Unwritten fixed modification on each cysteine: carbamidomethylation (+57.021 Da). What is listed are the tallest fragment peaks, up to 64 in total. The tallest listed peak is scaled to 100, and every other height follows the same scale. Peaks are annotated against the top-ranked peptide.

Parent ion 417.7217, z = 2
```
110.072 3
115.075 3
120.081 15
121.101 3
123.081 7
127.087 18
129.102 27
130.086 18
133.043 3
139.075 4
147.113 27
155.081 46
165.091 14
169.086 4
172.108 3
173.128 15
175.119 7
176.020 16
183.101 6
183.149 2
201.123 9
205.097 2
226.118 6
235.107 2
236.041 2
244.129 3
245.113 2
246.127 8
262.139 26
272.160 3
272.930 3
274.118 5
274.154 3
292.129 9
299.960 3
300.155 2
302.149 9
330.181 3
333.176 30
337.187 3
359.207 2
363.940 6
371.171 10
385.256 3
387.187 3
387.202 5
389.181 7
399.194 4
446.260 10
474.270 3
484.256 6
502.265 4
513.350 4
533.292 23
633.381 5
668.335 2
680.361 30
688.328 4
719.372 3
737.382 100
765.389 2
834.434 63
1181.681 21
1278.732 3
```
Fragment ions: 147.113 (y1) | 262.139 (y2) | 333.176 (y3) | 446.260 (y4) | 533.292 (y5) | 680.361 (y6) | 737.382 (y7) | 155.081 (b2) | 302.149 (b3) | 389.181 (b4) | 502.265 (b5) | 688.328 (b7) | 129.102 (y1-H2O) | 130.086 (y1-NH3) | 244.129 (y2-H2O) | 245.113 (y2-NH3) | 719.372 (y7-H2O) | 371.171 (b4-H2O) | 484.256 (b5-H2O) | 127.087 (a2) | 274.154 (a3) | 474.270 (a5) | 834.434 (p) | 173.128 (int(SI-CO)) | 201.123 (int(SI)) | 205.097 (int(GF)) | 235.107 (int(FS)) | 272.160 (int(SIA)) | 274.118 (int(GFS-H2O)) | 292.129 (int(GFS)) | 300.155 (int(IAD)) | 387.187 (int(SIAD)) | 120.081 (immonium F)
Match: PGFSIADK [very strong]
Mods: none | Calculated monoisotopic mass: 833.4283 Da | Error: +0.6 ppm | Explained intensity: 77% | Backbone bonds with an ion: 7 of 7 | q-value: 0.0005 | Source protein: Large ribosomal subunit protein uL5 (RPL11, P62913)

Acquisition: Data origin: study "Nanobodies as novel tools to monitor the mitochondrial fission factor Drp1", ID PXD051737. Biological source: Homo sapiens. Recorded for this sample: strain: U2OS; material: cell lysate pull-down (bound fraction); extract: nanotrap immunoprecipitation. Proteins were proteolysed with trypsin. MS instrument: Q Exactive HF. The peak lists were processed by MaxQuant, which moves fragments of known charge to their 1+ m/z.